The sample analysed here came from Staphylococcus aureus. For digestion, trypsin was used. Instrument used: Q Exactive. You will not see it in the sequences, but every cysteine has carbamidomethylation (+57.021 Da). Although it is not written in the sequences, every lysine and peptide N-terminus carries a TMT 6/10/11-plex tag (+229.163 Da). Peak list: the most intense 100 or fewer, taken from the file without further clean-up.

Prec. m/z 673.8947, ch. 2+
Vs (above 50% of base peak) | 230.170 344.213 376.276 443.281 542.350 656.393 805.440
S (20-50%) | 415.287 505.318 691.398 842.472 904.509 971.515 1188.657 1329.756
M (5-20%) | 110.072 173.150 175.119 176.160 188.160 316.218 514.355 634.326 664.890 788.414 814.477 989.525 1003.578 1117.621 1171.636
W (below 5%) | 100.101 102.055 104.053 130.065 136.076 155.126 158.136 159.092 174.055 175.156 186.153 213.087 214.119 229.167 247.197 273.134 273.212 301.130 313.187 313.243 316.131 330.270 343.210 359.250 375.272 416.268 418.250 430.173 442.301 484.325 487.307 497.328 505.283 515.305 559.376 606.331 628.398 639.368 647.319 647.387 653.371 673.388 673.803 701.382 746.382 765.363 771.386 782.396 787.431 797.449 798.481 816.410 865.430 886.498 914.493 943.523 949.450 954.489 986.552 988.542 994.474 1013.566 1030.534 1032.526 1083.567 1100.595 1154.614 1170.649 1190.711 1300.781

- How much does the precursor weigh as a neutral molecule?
  Neutral mass: 1345.775 Da; formula: (m/z − 1.00728) × 2.

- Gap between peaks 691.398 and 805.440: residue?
  Observed difference: 114.042. Matching residue: asparagine (N). Residue mass: 114.043.

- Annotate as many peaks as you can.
  102.055 immonium E, 159.092 immonium W, 214.119 int(VN), 230.170 cleaved tag, 273.134 int(NW-CO), 301.130 int(NW), 313.187 int(VVN), 316.131 int(WE), 316.218 a1, 344.213 b1, 359.250 y1-NH3, 376.276 y1, 415.287 a2, 430.173 int(NWE), 443.281 b2, 487.307 y2-H2O, 505.318 y2, 514.355 a3, 542.350 b3, 628.398 a4, 639.368 b4-NH3, 656.393 b4, 664.890 precursor-H2O^2, 673.388 y3-H2O, 691.398 y3, 787.431 y4-H2O, 788.414 y4-NH3, 805.440 y4, 814.477 a5, 842.472 b5, 886.498 y5-H2O, 904.509 y5, 943.523 a6, 954.489 b6-NH3, 971.515 b6, 986.552 y6-NH3, 1003.578 y6

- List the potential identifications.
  {"NVVNWEK": "99%"}

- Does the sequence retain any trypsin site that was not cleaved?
  None were missed.